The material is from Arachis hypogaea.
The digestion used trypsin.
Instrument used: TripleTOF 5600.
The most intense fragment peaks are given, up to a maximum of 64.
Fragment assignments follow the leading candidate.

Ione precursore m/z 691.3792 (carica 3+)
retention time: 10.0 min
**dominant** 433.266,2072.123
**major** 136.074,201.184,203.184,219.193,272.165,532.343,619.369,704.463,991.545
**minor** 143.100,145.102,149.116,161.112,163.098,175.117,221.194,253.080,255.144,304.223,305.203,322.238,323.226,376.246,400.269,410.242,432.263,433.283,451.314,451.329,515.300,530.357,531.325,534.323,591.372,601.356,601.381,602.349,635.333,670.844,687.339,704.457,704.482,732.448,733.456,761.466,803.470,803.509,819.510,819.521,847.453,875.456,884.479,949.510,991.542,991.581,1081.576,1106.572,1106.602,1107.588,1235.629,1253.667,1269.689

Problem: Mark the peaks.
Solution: 136.07 Y immonium, 175.12 y1+, 255.14 y2-NH3+, 433.27 b1+, 532.34 b2+, 591.37 a3+, 601.36 b3-H2O+, 602.35 b3-NH3+, 619.37 b3+, 635.33 y8++, 670.84 y9++, 704.46 a4+, 704.46 y3+, 732.45 b4+, 819.51 y4+, 949.51 b12++, 991.55 y6+, 1081.58 b7+, 1106.57 y7+, 1235.63 b9-H2O+, 2072.12 prec+

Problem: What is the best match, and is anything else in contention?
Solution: [iTRAQ8plex]-QVSIAYN[Deamidated]GDDK[iTRAQ8plex]PR
How sure: 0.99
Alternative assignments: none close

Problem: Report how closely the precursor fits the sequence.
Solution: The calculated m/z comes out at 691.3793, for an error of -0.1 ppm.

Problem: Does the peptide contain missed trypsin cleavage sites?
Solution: Count: 0.

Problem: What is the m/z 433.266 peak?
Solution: The signal at m/z 433.266 is annotated b1+: the first residue (Q), charge 1+.

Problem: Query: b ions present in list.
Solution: b1, b2, b3, b4, b7 and b12.